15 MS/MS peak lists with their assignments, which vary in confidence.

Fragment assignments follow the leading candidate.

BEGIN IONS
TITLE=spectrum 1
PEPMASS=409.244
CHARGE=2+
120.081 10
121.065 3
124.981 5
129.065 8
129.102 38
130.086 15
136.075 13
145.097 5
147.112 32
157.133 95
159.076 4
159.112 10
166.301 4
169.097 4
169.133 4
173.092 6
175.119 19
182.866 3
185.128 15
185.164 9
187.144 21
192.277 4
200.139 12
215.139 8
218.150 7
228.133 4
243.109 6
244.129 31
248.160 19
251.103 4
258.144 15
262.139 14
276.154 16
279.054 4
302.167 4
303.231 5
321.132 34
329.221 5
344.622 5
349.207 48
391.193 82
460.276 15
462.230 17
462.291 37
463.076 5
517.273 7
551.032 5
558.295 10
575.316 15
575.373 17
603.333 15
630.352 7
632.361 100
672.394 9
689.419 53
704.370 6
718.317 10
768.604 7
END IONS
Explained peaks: 147.112: y1, 248.160: y2, 349.207: y3, 462.291: y4, 575.373: y5, 689.419: y6, 129.065: b2, 243.109: b3, 129.102: y1-H2O, 130.086: y1-NH3, 672.394: y6-NH3
Best hit: GANILTTK (99%)
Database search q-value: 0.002

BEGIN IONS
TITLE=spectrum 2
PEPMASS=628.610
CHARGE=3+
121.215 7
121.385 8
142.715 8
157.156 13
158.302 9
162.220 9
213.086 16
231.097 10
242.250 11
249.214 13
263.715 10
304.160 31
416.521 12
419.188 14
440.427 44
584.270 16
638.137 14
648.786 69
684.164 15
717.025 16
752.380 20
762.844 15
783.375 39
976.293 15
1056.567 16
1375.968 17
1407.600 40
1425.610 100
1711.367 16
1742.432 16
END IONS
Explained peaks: 304.160: y2, 419.188: y3, 584.270: y10 2+, 648.786: y11 2+, 1425.610: y12, 762.844: y13 2+, 231.097: b2, 1407.600: y12-H2O, 213.086: b2-H2O
Best hit: ETEVEESVDDFGKDER (90%)
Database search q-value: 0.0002

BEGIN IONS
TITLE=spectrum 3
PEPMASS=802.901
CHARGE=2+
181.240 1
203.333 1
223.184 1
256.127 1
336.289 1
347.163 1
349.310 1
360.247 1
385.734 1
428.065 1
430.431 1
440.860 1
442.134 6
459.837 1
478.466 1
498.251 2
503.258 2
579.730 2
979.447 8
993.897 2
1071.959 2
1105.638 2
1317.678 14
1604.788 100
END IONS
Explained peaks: 503.258: y5, 979.447: y9, 1317.678: y12, 498.251: b5, 1604.788: precursor
Best hit: SAEPIKFEAEPSSGR (90%)
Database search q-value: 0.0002

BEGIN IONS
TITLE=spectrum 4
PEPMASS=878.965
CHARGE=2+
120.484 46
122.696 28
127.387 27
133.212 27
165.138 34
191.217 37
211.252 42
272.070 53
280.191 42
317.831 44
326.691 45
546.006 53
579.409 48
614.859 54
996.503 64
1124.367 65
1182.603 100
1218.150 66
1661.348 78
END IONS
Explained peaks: 996.503: y9, 1182.603: y11
Best hit: VFLGASSVLSNGTVYSR (60%)

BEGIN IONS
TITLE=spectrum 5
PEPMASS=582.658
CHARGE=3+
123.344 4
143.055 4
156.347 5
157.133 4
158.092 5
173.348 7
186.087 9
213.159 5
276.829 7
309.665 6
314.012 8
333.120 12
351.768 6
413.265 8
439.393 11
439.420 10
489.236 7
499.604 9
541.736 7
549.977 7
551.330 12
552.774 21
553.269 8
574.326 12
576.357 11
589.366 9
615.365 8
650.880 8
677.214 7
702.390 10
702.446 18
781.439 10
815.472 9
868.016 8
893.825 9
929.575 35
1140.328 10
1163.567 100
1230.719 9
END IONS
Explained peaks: 589.366: y6, 702.446: y7, 929.575: y10, 551.330: y12 2+, 615.365: y14 2+, 650.880: y15 2+, 186.087: b2, 333.120: b3, 158.092: a2
Best hit: NAM[+15.9949]LAGAATGAVLSAVGKK (90%)
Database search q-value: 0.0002

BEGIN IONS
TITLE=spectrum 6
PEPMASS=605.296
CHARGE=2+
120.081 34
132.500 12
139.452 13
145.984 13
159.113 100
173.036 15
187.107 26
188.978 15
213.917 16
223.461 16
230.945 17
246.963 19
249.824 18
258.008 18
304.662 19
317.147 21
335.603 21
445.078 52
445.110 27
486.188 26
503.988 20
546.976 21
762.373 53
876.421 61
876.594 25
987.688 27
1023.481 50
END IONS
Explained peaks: 762.373: y7, 876.421: y8, 1023.481: y9, 187.107: b2, 159.113: a2, 120.081: imm F
Best hit: SVFNSDVQASR (90%)
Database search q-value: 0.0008

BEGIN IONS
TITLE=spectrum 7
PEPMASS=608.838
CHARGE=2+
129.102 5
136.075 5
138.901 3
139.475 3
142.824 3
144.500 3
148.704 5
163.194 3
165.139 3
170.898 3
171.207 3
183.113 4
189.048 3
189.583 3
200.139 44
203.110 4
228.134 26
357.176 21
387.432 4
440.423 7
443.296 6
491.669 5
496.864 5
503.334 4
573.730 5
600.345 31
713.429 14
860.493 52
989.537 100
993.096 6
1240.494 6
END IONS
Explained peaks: 600.345: y5, 713.429: y6, 860.493: y7, 989.537: y8, 228.134: b2, 357.176: b3, 200.139: a2
Best hit: NIEFLTINPR (90%)
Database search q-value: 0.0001

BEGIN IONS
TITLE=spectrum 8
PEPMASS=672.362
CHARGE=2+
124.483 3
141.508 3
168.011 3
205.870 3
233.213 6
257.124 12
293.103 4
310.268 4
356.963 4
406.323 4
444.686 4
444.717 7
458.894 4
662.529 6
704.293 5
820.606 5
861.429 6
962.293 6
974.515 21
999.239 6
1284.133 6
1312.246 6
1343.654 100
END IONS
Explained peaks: 861.429: y8, 974.515: y9, 257.124: b3
Best hit: AANILLSENGDVK (90%)
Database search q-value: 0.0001

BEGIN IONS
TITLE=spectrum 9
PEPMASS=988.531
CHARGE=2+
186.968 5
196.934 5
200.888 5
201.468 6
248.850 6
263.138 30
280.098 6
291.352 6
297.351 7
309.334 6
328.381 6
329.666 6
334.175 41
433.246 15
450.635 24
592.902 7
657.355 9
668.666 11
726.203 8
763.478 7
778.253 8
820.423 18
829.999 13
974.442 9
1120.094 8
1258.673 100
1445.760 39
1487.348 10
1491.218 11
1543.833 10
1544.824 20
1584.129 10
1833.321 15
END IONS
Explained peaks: 657.355: y5, 820.423: y6, 1258.673: y10, 1543.833: y12, 263.138: b2, 334.175: b3, 433.246: b4
Best hit: YVAVVWPDILYFSIYK (90%)
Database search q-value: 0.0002

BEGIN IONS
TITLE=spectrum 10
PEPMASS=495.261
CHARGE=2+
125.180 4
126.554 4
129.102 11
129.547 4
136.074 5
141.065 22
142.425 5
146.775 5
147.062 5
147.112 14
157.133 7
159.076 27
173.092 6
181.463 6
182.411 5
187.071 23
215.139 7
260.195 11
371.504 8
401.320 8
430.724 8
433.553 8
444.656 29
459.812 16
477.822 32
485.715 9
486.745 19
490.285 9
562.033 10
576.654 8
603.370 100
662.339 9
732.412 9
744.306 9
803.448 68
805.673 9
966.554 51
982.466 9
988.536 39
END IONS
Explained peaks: 147.112: y1, 260.195: y2, 490.285: y4, 603.370: y5, 732.412: y6, 803.448: y7, 187.071: b2, 129.102: y1-H2O, 159.076: a2, 486.745: precursor-NH3 2+, 215.139: int(TL)
Best hit: ADAEIETLK (99%)
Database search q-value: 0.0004

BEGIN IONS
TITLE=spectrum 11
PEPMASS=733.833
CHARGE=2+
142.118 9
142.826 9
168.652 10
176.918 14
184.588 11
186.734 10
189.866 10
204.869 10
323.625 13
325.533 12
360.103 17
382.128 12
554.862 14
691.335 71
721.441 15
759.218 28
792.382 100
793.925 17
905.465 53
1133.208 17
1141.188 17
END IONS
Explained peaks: 691.335: y7, 792.382: y8, 905.465: y9, 360.103: b3
Best hit: DDETTITPSSSGTR (90%)
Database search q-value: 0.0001

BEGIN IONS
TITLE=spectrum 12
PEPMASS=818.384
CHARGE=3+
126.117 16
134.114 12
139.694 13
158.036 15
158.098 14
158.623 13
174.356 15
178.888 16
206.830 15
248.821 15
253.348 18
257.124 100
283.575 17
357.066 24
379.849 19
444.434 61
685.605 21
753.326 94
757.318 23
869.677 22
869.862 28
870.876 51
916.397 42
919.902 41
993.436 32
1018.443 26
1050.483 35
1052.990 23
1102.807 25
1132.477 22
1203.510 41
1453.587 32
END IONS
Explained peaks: 753.326: y6, 916.397: y7, 1132.477: y9, 1203.510: y10, 1453.587: y12, 869.862: y15 2+, 257.124: b3
Best hit: GQAVLFVGDISYADTYPDHDNR (90%)
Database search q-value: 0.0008

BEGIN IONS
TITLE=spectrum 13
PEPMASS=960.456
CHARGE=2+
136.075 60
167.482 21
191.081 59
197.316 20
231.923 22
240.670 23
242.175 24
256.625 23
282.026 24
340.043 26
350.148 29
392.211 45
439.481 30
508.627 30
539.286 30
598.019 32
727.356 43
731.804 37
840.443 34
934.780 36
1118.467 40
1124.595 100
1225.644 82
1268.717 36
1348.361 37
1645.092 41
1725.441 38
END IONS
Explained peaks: 392.211: y4, 539.286: y5, 727.356: y7, 840.443: y8, 1124.595: y11, 1225.644: y12, 350.148: b2, 136.075: imm Y
Best hit: YWDTETGQVISTFSTGK (90%)
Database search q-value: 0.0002

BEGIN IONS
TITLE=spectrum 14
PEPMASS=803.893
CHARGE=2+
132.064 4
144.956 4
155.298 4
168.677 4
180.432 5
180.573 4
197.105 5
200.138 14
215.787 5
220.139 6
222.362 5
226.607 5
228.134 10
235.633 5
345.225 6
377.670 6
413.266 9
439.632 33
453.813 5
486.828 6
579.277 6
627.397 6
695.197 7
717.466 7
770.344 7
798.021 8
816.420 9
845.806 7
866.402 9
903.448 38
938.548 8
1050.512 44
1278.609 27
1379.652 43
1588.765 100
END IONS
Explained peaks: 345.225: y3, 816.420: y7, 903.448: y8, 1050.512: y9, 1278.609: y11, 1379.652: y12, 228.134: b2, 200.138: a2
Best hit: QVTNNFSEDNILGR (90%)
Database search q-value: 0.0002

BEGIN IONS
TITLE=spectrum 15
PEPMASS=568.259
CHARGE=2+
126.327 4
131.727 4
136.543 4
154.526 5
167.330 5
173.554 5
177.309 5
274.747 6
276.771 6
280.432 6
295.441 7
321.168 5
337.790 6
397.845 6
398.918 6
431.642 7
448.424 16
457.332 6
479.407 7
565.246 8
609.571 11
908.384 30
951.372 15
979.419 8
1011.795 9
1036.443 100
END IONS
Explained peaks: 565.246: y5, 908.384: y8, 979.419: y9, 1036.443: y10
Best hit: VGADDLSDSEK (90%)
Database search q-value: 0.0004

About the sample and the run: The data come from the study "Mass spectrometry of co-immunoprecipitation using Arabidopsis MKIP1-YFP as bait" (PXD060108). The material is from Arabidopsis thaliana. The proteins had been digested by trypsin. Instrument for these spectra: Q Exactive. Note that fragments of known charge are reported as if singly charged.